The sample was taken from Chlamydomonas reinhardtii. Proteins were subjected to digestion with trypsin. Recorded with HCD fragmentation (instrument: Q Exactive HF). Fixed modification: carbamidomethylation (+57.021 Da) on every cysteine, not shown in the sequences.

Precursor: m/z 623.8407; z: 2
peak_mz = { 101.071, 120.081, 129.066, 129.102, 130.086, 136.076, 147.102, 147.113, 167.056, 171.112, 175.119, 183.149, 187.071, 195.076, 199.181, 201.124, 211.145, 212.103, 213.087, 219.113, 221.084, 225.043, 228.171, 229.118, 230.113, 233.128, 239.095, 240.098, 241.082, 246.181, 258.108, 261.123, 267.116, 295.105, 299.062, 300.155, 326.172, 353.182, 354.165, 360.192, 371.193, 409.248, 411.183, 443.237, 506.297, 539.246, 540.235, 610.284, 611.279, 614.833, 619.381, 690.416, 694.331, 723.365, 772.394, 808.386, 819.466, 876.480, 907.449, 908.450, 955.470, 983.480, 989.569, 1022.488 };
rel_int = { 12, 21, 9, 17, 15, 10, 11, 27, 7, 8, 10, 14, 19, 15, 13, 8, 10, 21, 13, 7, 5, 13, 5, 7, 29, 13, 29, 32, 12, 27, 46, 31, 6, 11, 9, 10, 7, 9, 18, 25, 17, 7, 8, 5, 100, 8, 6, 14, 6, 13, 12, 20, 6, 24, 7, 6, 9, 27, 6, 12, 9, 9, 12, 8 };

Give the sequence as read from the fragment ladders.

The neutral mass of the precursor (m/z 623.8407, 2+) is 1245.667 Da.

Reading the y ions from the C-terminus, with water plus a proton (19.018) as the start:
y1 147.113: +128.095 = K
y2 246.181: +99.068 = V
y3 409.248: +163.067 = Y
y4 506.297: +97.049 = P
y5 619.381: +113.084 = L/I
y6 690.416: +71.035 = A
y7 819.466: +129.050 = E
y8 876.480: +57.014 = G
y9 989.569: +113.089 = L/I
MH+ exceeds the last y ion by 257.11, corresponding to a gap that fits A + W, or E + Q (order open)

b ladder from the N-terminus, baseline proton = 1.007:
b2 258.108: +257.101 = a gap that fits A + W, or C(+57.02) + P, or E + Q (order open)
b3 371.193: +113.085 = L/I

From these steps alone: {257.101}LGEALPYVK. Any L could be I.

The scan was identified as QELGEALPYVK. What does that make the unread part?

- QE: calculated 257.101, observed 257.101
Whole peptide: calculated 1245.661 Da, measured 1245.667.

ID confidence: very strong
Matched peaks:
y1+: 147.113
y2+: 246.181
y3+: 409.248
y4+: 506.297
y5+: 619.381
y6+: 690.416
y7+: 819.466
y8+: 876.480
y9+: 989.569
b2+: 258.108
b3+: 371.193
y1-H2O+: 129.102
y1-NH3+: 130.086
y2-H2O+: 228.171
b2-H2O+: 240.098
b2-NH3+: 241.082
b3-H2O+: 353.182
b3-NH3+: 354.165
b4-NH3+: 411.183
b5-H2O+: 539.246
b5-NH3+: 540.235
b6-H2O+: 610.284
b7-H2O+: 723.365
b9-H2O+: 983.480
a1+: 101.071
a2+: 230.113
parent-H2O++: 614.833
internal LG: 171.112
internal LP-CO: 183.149
internal GE: 187.071
internal LP: 211.145
internal PY-CO: 233.128
internal PY: 261.123
internal ELG: 300.155
internal PYV: 360.192
imm. Y: 136.076